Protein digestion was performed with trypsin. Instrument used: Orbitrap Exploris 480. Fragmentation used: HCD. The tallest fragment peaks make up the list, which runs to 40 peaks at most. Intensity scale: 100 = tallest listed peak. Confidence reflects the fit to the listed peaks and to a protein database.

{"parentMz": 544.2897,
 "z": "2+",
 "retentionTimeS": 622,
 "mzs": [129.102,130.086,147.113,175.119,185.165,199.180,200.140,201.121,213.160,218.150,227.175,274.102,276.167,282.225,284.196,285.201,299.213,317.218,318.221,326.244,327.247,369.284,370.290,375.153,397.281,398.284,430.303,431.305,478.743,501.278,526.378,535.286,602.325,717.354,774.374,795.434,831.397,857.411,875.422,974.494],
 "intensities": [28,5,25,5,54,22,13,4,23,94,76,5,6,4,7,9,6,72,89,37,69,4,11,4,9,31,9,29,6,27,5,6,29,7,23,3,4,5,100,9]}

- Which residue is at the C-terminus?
  That is arginine (R).

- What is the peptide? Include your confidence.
  IVTGDTPGTAR 99%

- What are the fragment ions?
  875.422 -> y9, 185.165 -> a2, 602.325 -> y6, 501.278 -> y5, 774.374 -> y8, 213.160 -> b2, 974.494 -> y10, 717.354 -> y7, 535.286 -> parent-H2O++, 478.743 -> y10-H2O++, 175.119 -> y1, 857.411 -> y9-H2O, 274.102 -> int(TGD), 375.153 -> int(TGDT)